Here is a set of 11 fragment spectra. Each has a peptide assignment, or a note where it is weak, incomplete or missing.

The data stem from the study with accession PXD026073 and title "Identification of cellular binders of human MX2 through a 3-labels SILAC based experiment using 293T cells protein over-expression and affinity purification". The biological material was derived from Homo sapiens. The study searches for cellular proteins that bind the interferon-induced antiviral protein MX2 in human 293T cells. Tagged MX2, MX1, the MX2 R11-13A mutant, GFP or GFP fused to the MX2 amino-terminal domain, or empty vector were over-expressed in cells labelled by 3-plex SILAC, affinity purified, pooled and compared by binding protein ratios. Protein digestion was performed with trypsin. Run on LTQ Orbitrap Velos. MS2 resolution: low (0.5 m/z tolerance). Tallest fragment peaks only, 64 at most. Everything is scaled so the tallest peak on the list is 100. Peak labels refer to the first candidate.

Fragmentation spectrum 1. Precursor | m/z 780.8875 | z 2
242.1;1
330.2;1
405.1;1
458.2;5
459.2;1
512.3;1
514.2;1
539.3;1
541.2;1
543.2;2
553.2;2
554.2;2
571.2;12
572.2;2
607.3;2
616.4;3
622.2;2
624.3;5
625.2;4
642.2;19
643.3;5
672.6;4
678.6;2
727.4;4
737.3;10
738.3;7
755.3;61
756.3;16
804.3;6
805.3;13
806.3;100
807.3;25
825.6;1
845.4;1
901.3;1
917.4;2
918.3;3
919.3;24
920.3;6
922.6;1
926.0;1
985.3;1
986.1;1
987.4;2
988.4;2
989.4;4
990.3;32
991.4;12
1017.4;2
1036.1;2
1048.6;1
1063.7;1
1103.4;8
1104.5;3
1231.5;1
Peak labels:
y2	242.1
y3	405.1
b4	458.2
b4 isotope	459.2
b5	571.2
b5 isotope	572.2
y11-18^2	607.3
y11^2	616.4
b6-18	624.3
b6	642.2
b6 isotope	643.3
y12^2	672.6
a7	727.4
b7-18	737.3
b7	755.3
b7 isotope	756.3
y7	806.3
y7 isotope	807.3
y8	919.3
y8 isotope	920.3
y9	990.3
y9 isotope	991.4
y10	1103.4
y10 isotope	1104.5
ID: TDIQIALPSGC(+57.02)YGR(+10.01) 99%
Modifications: carbamidomethylation on C11 and a heavy SILAC label on R14 | Source protein: Deoxyuridine 5'-triphosphate nucleotidohydrolase, mitochondrial (DUT, P33316) | Position in protein: 156-169 | Order not shown by the fragments: T1-D2, P8-C11, G13-R14

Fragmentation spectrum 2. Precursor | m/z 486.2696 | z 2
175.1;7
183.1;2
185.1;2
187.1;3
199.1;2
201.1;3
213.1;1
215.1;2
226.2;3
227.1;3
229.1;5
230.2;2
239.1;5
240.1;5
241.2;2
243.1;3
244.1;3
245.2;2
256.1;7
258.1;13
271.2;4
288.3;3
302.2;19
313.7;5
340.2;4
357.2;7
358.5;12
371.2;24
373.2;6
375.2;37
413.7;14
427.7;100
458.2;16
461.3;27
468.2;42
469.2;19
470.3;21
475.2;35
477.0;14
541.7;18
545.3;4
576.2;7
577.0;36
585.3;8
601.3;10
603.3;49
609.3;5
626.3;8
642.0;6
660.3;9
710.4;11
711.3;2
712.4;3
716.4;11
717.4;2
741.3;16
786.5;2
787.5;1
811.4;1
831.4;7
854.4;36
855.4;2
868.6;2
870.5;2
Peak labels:
y1	185.1
y2	371.2
y3	458.2
prec-18^2	477.0
y4	545.3
b5	601.3
ID: FR(+10.01)ISSWR(+10.01) 90%
Modifications: a heavy SILAC label on R2 and a heavy SILAC label on R7 | Source protein: Isoform 2 of Cyclin-dependent kinase 2-interacting protein (CINP, Q9BW66-2) | Position in protein: 105-111 | Order not shown by the fragments: F1-I3

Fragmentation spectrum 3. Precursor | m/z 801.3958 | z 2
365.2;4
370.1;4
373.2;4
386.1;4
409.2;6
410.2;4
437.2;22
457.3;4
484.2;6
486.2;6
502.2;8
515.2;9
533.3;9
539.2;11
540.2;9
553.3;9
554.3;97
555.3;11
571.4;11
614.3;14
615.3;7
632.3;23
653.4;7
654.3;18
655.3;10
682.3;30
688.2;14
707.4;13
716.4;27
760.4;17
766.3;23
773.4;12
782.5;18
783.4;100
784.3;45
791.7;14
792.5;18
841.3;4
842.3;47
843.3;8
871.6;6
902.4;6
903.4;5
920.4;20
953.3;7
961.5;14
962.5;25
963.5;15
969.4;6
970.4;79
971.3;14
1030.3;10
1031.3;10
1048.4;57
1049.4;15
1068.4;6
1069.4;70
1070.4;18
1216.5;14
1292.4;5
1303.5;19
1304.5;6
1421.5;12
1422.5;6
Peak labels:
b4	386.1
y3	457.3
b5-18	515.2
b5	533.3
y4	554.3
y4 isotope	555.3
b6-18	614.3
b6	632.3
y5	682.3
y11-18^2	707.4
y11^2	716.4
b7	760.4
prec-18^2	792.5
y6	842.3
y6 isotope	843.3
b8-18	902.4
b8	920.4
y7-17	953.3
y7	970.4
y7 isotope	971.3
b9-17	1031.3
b9	1048.4
b9 isotope	1049.4
y8	1069.4
y8 isotope	1070.4
y9	1216.5
b11	1292.4
y10	1303.5
y10 isotope	1304.5
b12	1421.5
b12 isotope	1422.5
ID: GLQSFVQC(+57.02)QPFER(+6.02) 99%
Modifications: carbamidomethylation on C8 and a heavy SILAC label on R13 | Source protein: E3 ubiquitin-protein ligase HUWE1 (HUWE1, Q7Z6Z7) | Position in protein: 617-629 | Order not shown by the fragments: G1-L2

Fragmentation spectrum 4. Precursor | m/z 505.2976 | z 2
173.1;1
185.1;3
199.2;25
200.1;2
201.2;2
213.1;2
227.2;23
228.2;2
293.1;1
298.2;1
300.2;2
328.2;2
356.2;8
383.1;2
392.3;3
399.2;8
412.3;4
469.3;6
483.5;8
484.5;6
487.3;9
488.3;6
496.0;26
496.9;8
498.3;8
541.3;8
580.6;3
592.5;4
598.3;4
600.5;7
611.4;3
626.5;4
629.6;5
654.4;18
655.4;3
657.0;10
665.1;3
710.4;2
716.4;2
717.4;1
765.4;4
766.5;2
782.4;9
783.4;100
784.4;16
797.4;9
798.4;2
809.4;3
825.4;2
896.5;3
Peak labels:
a2	199.2
b2	227.2
y2	298.2
a3	328.2
b3	356.2
y6^2	392.3
y3	412.3
b4	469.3
y4	541.3
b5	598.3
y5	654.4
y5 isotope	655.4
y6-18	765.4
y6	783.4
y6 isotope	784.4
y7	896.5
ID: LIEIENFK(+4.03) 99%
Modifications: a SILAC label on K8 | Source protein: Structural maintenance of chromosomes protein 1A (SMC1A, Q14683) | Position in protein: 6-13 | Order not shown by the fragments: F7-K8

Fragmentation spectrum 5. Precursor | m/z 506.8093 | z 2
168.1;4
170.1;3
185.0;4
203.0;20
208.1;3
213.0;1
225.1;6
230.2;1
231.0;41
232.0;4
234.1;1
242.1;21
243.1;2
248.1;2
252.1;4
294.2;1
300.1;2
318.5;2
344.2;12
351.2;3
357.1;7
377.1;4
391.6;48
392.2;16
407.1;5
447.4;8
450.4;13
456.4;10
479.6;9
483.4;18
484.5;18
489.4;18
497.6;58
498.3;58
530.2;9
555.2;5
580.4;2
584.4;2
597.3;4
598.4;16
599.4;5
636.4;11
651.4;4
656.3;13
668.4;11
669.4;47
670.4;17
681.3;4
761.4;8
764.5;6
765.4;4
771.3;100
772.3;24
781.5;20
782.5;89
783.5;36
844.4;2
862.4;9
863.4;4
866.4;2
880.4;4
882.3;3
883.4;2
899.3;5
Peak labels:
a2	203.0
b2	231.0
y2-18	234.1
y4^2	242.1
y2	252.1
b3	344.2
y3	351.2
y7^2	391.6
y8^2	456.4
y4	483.4
prec-18^2	497.6
b5	530.2
y5-18	580.4
y5	598.4
y5 isotope	599.4
y6-18	651.4
y6	669.4
y6 isotope	670.4
b7	761.4
y7-18	764.5
y7	782.5
y7 isotope	783.5
b8-18	844.4
b8	862.4
b8 isotope	863.4
ID: TELADK(+4.03)VTK(+4.03) 99%
Modifications: a SILAC label on K6 and a SILAC label on K9 | Source protein: Myosin-9 (MYH9, P35579) | Position in protein: 1269-1277 | Order not shown by the fragments: none

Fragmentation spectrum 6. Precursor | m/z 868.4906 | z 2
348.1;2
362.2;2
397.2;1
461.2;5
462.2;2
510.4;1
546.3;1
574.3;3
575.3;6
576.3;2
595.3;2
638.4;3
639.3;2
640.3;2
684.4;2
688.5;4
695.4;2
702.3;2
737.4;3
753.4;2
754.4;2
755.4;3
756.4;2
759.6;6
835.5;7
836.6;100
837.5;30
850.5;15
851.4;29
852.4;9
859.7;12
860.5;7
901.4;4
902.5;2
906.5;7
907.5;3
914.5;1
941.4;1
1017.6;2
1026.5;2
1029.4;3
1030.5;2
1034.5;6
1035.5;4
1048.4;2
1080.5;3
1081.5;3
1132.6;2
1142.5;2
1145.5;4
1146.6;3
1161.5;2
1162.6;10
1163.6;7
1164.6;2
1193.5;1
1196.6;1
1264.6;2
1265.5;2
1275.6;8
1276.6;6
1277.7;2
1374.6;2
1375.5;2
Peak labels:
b3	348.1
y3	362.2
b4	461.2
b4 isotope	462.2
b5	574.3
y5	575.3
y5 isotope	576.3
y11^2	638.4
b6-18	684.4
y6	688.5
b6	702.3
y13^2	759.6
y7	835.5
prec-18^2	859.7
b8	901.4
b8 isotope	902.5
y8	906.5
y8 isotope	907.5
y9-17	1017.6
y9	1034.5
y9 isotope	1035.5
b9	1048.4
y10-17	1145.5
y10-17 isotope	1146.6
b10	1161.5
y10	1162.6
y10 isotope	1163.6
b11 or y11	1275.6
ID: AM(+15.99)EIIQQAFINVAK(+8.01)K(+8.01) 99%
Modifications: oxidation on M2, a heavy SILAC label on K14 and a heavy SILAC label on K15 | Source protein: Interferon-induced GTP-binding protein Mx2 (MX2, P20592) | Position in protein: 523-537 | Order not shown by the fragments: A1-M2, N11-V12, A13-K15

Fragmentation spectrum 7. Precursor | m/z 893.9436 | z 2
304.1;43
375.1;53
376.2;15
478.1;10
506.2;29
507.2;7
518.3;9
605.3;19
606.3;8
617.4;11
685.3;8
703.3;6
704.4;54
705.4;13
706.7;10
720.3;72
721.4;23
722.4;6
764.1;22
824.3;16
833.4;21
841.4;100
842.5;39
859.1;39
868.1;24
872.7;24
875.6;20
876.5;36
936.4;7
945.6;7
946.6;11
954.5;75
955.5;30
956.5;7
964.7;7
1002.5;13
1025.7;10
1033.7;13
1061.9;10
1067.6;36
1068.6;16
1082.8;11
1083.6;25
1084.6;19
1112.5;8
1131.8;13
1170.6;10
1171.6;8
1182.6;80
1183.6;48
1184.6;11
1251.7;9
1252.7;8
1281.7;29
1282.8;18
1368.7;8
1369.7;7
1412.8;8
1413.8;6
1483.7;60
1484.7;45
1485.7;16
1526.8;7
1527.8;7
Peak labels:
y2	304.1
b3	375.1
b3 isotope	376.2
b4	506.2
b4 isotope	507.2
y4	518.3
b5	605.3
b5 isotope	606.3
y5	617.4
b6-17	703.3
y6	704.4
y6 isotope	705.4
b6	720.3
b6 isotope	721.4
y13^2	764.1
b7	833.4
y7	841.4
y7 isotope	842.5
y8-18	936.4
b8	946.6
y8	954.5
y8 isotope	955.5
y9	1067.6
y9 isotope	1068.6
b9	1083.6
b9 isotope	1084.6
b10	1170.6
b10 isotope	1171.6
y10	1182.6
y10 isotope	1183.6
b11-18	1251.7
y11	1281.7
y11 isotope	1282.8
b12	1368.7
b12 isotope	1369.7
y12	1412.8
y12 isotope	1413.8
b13	1483.7
b13 isotope	1484.7
y13	1526.8
y13 isotope	1527.8
ID: (+26.02)-AYNMVDIIHSVVDER 85%; else something unlisted 15%
Modifications: an acetaldehyde adduct on the N-terminus | Source protein: Propionyl-CoA carboxylase beta chain, mitochondrial (PCCB, P05166) | Position in protein: 313-327 | Order not shown by the fragments: A1-Y2, E14-R15

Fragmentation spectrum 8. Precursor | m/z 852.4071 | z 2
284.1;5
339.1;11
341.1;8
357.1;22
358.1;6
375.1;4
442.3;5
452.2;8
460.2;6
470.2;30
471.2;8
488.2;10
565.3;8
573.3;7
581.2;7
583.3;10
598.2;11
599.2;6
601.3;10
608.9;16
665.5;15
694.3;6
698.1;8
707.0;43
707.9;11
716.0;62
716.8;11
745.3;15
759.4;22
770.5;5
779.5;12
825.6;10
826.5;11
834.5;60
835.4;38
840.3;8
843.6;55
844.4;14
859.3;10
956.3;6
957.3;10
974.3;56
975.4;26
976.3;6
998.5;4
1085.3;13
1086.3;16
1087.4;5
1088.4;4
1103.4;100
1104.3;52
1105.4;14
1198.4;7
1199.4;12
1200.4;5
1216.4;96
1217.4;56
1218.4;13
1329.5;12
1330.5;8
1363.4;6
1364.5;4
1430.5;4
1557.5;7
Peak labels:
y2	284.1
y3	341.1
b3-18	357.1
b3-18 isotope	358.1
b3	375.1
y4-18	452.2
a4	460.2
y4	470.2
y4 isotope	471.2
b4	488.2
a5	573.3
y5-17	581.2
b5-18	583.3
y5	598.2
y5 isotope	599.2
b5	601.3
y10^2	608.9
y11^2	665.5
y12-18^2	707.0
y12^2	716.0
y6	745.3
y13^2	759.4
b13^2	779.5
prec-18^2	843.6
y8-18	956.3
y8-17	957.3
y8	974.3
y8 isotope	975.4
y9-18	1085.3
y9-17	1086.3
y9-17 isotope	1087.4
y9	1103.4
y9 isotope	1104.3
y10-18	1198.4
y10-17	1199.4
y10-17 isotope	1200.4
y10	1216.4
y10 isotope	1217.4
y11	1329.5
y11 isotope	1330.5
b11	1363.4
b11 isotope	1364.5
y12	1430.5
b13	1557.5
ID: WSTIIENN(+0.98)FQEGHK 70%; else WSTIIEN(+0.98)NFQEGHK 20%; else WSTIIENNFQ(+0.98)EGHK 10%
Source protein: Interferon-induced GTP-binding protein Mx1 (MX1, P20591) | Position in protein: 414-427

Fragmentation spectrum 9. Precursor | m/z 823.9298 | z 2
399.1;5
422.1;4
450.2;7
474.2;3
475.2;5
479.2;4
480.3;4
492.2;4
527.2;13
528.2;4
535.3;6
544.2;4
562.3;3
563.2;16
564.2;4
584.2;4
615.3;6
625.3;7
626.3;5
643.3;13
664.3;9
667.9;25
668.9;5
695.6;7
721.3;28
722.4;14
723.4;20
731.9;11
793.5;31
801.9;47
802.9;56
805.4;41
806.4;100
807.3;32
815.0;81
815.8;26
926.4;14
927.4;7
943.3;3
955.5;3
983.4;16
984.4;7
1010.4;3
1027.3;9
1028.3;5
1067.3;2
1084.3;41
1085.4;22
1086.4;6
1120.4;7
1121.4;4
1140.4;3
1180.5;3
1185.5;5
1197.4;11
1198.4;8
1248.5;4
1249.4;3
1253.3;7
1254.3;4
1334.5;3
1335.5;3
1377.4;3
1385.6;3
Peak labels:
y3	399.1
a4	422.1
b4	450.2
y7^2	492.2
y4	527.2
y4 isotope	528.2
a5	535.3
b5	563.2
b5 isotope	564.2
b6	664.3
y10^2	667.9
y5	721.3
y5 isotope	722.4
y11^2	731.9
prec-18^2	815.0
b8	926.4
b8 isotope	927.4
y7	983.4
y7 isotope	984.4
y8-17	1067.3
y8	1084.3
y8 isotope	1085.4
b9	1120.4
b9 isotope	1121.4
y9-17	1180.5
y9	1197.4
y9 isotope	1198.4
b10	1248.5
b10 isotope	1249.4
y10	1334.5
y10 isotope	1335.5
b11	1385.6
ID: LAQHITYVH(+57.02)QHSR 75%; else something unlisted 25%

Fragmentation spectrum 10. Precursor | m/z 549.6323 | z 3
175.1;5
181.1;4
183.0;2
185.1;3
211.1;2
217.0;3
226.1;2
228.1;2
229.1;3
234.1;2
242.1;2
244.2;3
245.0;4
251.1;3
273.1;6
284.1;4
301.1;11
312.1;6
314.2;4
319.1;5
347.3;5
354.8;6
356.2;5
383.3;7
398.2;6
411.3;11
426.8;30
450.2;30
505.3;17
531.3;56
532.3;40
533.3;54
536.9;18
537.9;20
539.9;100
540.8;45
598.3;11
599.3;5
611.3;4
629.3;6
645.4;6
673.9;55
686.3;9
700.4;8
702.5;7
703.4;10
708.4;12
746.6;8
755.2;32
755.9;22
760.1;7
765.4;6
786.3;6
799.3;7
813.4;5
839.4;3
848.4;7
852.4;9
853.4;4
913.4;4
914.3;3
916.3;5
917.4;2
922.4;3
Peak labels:
y2	226.1
a2	273.1
b2	301.1
y4	398.2
y6	598.3
y6 isotope	599.3
b6-18	611.3
b6	629.3
y13^2	645.4
y14^2	673.9
b7	686.3
y15-18^2 or b15^2	746.6
y15^2	755.2
b8	799.3
y8	848.4
b9	913.4
b9 isotope	914.3
ID: HYGGLTGLNK(+8.01)AETAAK(+8.01) 99%
Modifications: a heavy SILAC label on K10 and a heavy SILAC label on K16 | Order not shown by the fragments: G4-T6, A11-E12, T13-A14, A15-K16

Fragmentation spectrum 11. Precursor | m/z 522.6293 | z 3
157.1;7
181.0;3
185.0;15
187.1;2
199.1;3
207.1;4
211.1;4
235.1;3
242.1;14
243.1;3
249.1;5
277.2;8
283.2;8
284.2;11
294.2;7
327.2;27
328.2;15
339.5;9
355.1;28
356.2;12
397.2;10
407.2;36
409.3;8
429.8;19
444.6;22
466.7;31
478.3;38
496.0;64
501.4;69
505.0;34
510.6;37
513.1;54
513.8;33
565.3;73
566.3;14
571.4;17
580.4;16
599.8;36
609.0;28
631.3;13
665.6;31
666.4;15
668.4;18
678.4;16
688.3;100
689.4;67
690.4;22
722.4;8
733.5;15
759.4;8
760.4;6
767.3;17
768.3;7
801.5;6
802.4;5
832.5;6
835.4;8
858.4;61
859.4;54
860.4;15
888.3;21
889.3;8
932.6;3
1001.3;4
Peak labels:
y1	181.0
y2-17	277.2
y5^2	283.2
y2	294.2
y3	407.2
b8^2	409.3
b9^2	444.6
y4	478.3
b10^2	501.4
y10^2	513.1
y5	565.3
y5 isotope	566.3
b12-18^2	571.4
b12^2	580.4
y6	678.4
b9	888.3
b9 isotope	889.3
b10	1001.3
ID: LFGHSSTSALSAILR(+6.02) 99%
Modifications: a heavy SILAC label on R15 | Source protein: E3 ubiquitin-protein ligase HUWE1 (HUWE1, Q7Z6Z7) | Position in protein: 3112-3126 | Order not shown by the fragments: L1-S5, S6-S8